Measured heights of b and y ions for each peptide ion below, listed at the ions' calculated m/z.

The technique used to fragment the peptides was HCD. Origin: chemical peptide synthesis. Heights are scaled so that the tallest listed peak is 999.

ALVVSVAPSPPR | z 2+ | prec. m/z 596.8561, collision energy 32
175.119, 60 [y1]
185.128, 619 [b2]
284.197, 599 [b3]
312.677, 40 [y6 2+]
369.224, 110 [y3]
383.265, 70 [b4]
470.297, 60 [b5]
553.309, 999 [y5]
624.346, 839 [y6]
723.415, 390 [y7]
810.447, 979 [y8]
909.515, 739 [y9]
1008.584, 170 [y10]

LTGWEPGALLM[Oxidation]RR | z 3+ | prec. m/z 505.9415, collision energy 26
215.139, 120 [b2]
465.271, 160 [y8 2+]
529.792, 110 [y9 2+]
622.832, 100 [y10 2+]
651.343, 999 [y11 2+]
701.867, 410 [y12 2+]

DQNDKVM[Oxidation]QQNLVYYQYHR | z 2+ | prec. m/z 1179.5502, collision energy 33
175.119, 500 [y1]
244.093, 395 [b2]
312.178, 270 [y2]
358.136, 114 [b3]
473.163, 323 [b4]
475.241, 333 [y3]
601.258, 73 [b5]
603.300, 364 [y4]
700.326, 552 [b6]
766.363, 541 [y5]
847.361, 83 [b7]
929.426, 999 [y6]
943.473, 146 [y14 2+]
1028.495, 406 [y7]
1122.037, 177 [y17 2+]
1141.579, 229 [y8]
1255.622, 333 [y9]
1383.680, 177 [y10]
1511.739, 104 [y11]

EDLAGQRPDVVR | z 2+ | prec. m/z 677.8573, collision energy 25
175.119, 130 [y1]
245.077, 20 [b2]
358.161, 20 [b3]
373.256, 270 [y3]
463.762, 10 [y8 2+]
555.823, 999 [y10 2+]
585.336, 70 [y5]
613.336, 130 [y11 2+]
770.379, 30 [b7]
982.459, 250 [b9]
1081.527, 30 [b10]
1180.596, 70 [b11]